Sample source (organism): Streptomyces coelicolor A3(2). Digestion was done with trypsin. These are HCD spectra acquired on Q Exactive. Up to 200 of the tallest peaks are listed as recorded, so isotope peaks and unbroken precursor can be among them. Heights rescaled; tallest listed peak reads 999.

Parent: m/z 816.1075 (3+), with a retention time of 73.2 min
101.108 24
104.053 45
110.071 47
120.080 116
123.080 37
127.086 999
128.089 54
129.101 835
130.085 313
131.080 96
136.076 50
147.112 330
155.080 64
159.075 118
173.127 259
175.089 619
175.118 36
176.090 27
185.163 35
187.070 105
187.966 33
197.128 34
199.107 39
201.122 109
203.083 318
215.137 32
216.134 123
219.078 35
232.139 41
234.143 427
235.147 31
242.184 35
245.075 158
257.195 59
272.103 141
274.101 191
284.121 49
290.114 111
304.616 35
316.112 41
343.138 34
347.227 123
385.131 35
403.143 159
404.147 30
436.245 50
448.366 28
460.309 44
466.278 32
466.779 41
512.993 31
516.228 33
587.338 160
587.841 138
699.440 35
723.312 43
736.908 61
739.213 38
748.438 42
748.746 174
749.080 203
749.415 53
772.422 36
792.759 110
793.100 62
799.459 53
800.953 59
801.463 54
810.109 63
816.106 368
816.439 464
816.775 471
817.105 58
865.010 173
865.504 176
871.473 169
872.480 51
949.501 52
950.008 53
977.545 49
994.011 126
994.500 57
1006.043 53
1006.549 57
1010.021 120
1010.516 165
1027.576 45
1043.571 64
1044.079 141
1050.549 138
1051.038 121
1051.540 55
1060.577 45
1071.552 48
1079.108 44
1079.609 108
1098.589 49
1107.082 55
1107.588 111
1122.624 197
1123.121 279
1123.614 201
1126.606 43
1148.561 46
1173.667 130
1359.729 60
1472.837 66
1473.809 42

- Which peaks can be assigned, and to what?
  y1 +K 147.11, y2 +S 234.14, y3 +L 347.23, y4 +L 460.31, y8 2+ 466.28, y9 +E 1060.58, y10 +L 1173.67, y10 2+ 587.34, y12 +AD 1359.73, y13 +L 1472.84, y13 2+ 736.91, y14 2+ +K 800.95, y15 2+ +K 865.01, y18 2+ +DEI 1043.57, y19 2+ +A 1079.11, y20 2+ +S 1122.62, y20 3+ 748.75, b2 +AM 203.08, b3 +S 290.11, b18 2+ 994.01, b19 2+ +L 1050.55, b20 2+ +L 1107.08, y1-H2O 129.10, y1-NH3 130.09, y2-H2O 216.13, y17-NH3 2+ 977.55, b3-H2O 272.10, b4-H2O 343.14, b20-NH3 2+ 1098.59, a2 175.09, precursor-H2O 3+ 810.11, precursor 3+ 816.11, int. SA-CO 131.08, int. SA 159.08, int. LS-CO 173.13, int. AD 187.07, int. LS 201.12, int. MS 219.08, int. IK 242.18, int. DE 245.08, int. KK 257.20, int. SAD 274.10, int. ADE 316.11, int. SADE 403.14, immonium K 101.11, immonium M 104.05, a2 iso1 176.09, y2 iso1 235.15, int. SADE iso1 404.15, y10 2+ iso1 587.84, y20 3+ iso1 749.08, y20 3+ iso2 749.42, precursor 3+ iso1 816.44, precursor 3+ iso2 816.78, precursor 3+ iso3 817.11, y18 2+ iso1 1044.08, y19 2+ iso1 1079.61, b20 2+ iso1 1107.59, y20 2+ iso1 1123.12, y20 2+ iso2 1123.61

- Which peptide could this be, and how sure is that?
  AMSADEIKKLADLESREVLLSK
Reliability: 99%
Alternatives: none close